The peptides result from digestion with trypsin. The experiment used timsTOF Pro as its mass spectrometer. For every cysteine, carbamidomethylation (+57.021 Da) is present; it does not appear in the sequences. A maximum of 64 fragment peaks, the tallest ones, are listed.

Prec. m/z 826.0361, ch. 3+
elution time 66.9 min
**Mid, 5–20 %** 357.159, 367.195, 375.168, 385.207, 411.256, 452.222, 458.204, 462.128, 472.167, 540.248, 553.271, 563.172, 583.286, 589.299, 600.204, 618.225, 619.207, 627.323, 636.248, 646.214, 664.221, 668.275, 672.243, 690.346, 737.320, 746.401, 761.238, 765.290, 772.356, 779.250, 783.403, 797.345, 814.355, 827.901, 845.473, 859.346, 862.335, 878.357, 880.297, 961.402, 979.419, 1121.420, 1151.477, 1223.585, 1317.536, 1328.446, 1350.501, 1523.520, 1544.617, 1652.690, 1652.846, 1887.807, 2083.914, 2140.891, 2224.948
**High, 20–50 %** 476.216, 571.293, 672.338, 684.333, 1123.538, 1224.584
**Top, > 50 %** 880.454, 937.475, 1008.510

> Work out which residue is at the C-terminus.
Lysine, K.

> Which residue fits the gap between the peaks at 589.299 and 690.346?
With a residue mass of 101.048, threonine (T) matches the gap of 101.047.

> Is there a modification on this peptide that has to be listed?
No, none.

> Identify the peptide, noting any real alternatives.
TICTLTCEGDTTDAGPVTYSWK
How sure: 0.99

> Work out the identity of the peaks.
y4: 583.286
y5: 684.333
y6: 783.403
y7: 880.454
y8: 937.475
y9: 1008.510
y10: 1123.538
y11: 1224.584
y17: 1887.807
b3: 375.168
b4: 476.216
b5: 589.299
b6: 690.346
b8: 979.419
b10: 1151.477
y10-H2O^2: 553.271
y19-H2O: 2083.914
b3-H2O: 357.159
b4-H2O: 458.204
b5-H2O: 571.293
b6-H2O: 672.338
b8-H2O: 961.402
CEGD internal: 462.128

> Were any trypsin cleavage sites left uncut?
The peptide contains none.

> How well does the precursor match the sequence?
Since the calculated m/z is 826.0384, the error works out to -2.8 ppm.

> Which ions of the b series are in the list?
b3, b4, b5, b6, b8 and b10.

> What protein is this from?
Uncharacterized LOC115179321 (LOC115179321, A0A674BDS6, Salmo trutta), residues 340 to 361.